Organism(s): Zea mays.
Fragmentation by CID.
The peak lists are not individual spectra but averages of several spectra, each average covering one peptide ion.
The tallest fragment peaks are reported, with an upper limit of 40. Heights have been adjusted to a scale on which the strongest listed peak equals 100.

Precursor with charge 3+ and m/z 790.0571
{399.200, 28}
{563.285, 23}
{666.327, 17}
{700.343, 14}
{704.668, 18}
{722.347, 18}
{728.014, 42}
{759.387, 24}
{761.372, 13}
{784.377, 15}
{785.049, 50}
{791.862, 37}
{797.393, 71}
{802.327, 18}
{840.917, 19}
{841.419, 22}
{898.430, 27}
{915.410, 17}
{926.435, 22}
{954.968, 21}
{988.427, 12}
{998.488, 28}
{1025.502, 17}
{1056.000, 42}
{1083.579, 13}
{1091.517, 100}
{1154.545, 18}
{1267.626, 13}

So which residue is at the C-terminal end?
The residue is arginine (R).

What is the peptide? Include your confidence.
SVADSIDYHIIEVEPHYAGPR
Est. probability: 0.99
Could also be: none close

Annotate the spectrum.
mz,ion
1091.517,y19++
797.393,y7
1056.000,y18++
728.014,y19+++
998.488,y17++
399.200,y7++
898.430,y15++
759.387,y13++
563.285,y5
841.419,y14++ isotope
926.435,y8
954.968,y16++
840.917,y14++
1154.545,y10
1025.502,y9
784.377,parent-NH3+++
700.343,y6
1267.626,y11
988.427,b9